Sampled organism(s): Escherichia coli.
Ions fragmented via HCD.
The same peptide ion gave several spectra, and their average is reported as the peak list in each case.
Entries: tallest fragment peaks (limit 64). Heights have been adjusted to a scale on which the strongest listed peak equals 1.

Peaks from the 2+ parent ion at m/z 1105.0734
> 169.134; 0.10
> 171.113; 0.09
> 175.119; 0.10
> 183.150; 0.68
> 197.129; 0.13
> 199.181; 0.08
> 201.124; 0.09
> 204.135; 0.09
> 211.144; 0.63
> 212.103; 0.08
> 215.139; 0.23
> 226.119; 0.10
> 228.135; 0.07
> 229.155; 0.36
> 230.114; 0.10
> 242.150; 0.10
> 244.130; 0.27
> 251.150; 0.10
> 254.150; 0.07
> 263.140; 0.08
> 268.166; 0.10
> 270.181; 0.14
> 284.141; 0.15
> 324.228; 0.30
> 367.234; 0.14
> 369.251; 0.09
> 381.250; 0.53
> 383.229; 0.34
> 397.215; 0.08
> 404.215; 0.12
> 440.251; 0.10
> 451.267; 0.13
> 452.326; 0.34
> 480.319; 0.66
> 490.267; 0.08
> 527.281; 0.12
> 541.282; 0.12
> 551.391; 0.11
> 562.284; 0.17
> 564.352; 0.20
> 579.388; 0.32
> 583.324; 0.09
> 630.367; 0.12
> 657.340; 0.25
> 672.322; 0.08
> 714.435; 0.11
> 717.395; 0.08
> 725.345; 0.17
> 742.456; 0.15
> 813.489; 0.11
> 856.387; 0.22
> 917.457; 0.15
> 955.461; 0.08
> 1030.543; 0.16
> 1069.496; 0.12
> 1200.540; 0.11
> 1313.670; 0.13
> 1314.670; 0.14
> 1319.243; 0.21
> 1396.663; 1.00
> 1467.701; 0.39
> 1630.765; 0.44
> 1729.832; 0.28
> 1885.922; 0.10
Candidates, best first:
1) PILGVVYAPVMNVMYSAAEGK 99%
PTMs: none
Formula: C101H161N23O28S2
Share of listed intensity explained: 65%
Bonds covered: 15 of 20
From protein: 3'(2'),5'-bisphosphate nucleotidase CysQ (cysQ, P22255)
Residues: 110-130
Annotation: 169.134 internal PV-CO, 171.113 internal LG, 183.150 a2, 197.129 internal PV, 204.135 y2, 211.144 b2, 212.103 internal SAA-H2O, 230.114 internal SAA, 263.140 internal VY, 268.166 internal APV, 270.181 internal LGV, 324.228 b3, 369.251 internal LGVV, 381.250 b4, 404.215 y4, 452.326 a5, 480.319 b5, 541.282 internal PVMNV, 551.391 a6, 562.284 y6, 579.388 b6, 672.322 internal PVMNVM, 725.345 y7, 742.456 b7, 813.489 b8, 856.387 y8, 955.461 y9, 1069.496 y10, 1200.540 y11, 1396.663 y13, 1467.701 y14, 1630.765 y15, 1729.832 y16, 1885.922 y18